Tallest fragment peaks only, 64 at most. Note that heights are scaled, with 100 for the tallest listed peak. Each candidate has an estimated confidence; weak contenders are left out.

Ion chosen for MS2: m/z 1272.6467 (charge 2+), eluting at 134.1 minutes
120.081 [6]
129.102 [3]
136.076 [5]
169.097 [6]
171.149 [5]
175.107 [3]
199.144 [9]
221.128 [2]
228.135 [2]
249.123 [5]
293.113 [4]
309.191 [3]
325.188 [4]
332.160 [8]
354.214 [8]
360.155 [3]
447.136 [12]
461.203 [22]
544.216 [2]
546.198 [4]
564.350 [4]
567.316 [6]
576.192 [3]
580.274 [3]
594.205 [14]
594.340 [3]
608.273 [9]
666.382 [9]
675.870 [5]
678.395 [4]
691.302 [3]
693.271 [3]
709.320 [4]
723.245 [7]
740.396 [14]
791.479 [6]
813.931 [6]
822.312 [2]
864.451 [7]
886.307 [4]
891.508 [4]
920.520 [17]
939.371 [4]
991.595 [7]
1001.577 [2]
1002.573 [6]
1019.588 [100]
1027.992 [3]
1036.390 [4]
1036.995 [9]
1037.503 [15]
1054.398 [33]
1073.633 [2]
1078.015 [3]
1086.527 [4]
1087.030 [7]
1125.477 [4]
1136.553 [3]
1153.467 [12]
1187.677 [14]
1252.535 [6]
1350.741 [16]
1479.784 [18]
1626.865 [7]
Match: KGPAPLNLEVPAYEFTS[Formyl]DDVVVVG, 0.80 or KGPAPLNLEVPAYEFT[Formyl]SDDVVVVG, 0.05
Positional isomers that this scan does not fully resolve.
From protein: Cytochrome b-c1 complex subunit Rieske, mitochondrial (Uqcrfs1, Q9CR68)
Precursor neutral mass: 2543.279 Da
Assigned peaks, taking the likeliest candidate:
120.08	immonium F
136.08	immonium Y
169.10	b2-NH3
171.15	int(VV-CO)
175.11	y2
199.14	int(VV)
221.13	int(FT-CO)
228.14	int(LN)
249.12	int(FT)
293.11	int(YE)
325.19	int(PLN)
332.16	int(PAY)
354.21	b4
447.14	int(TS[Formyl]DD)
461.20	int(PAYE)
564.35	b6
567.32	int(PLNLE)
594.34	b12^2
608.27	int(PAYEF)
666.38	int(PLNLEV)
675.87	b13^2
678.40	b7
709.32	int(PAYEFT)
740.40	b14^2
791.48	b8
813.93	b15^2
864.45	b16^2
920.52	b9
991.60	a10
1001.58	b10-H2O
1019.59	b10
1027.99	b19-H2O^2
1037.00	b19^2
1037.50	b19^2 13C
1078.02	b20-NH3^2
1086.53	b20^2
1087.03	b20^2 13C
1187.68	b12
1350.74	b13
1479.78	b14
1626.87	b15

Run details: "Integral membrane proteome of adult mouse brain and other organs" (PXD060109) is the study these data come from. The sample analysed here came from Mus musculus. The sample: genotype: wild type; material: heart; extract: integral membrane fraction (carbonate-extracted); time: adult. The proteins underwent trypsin digestion.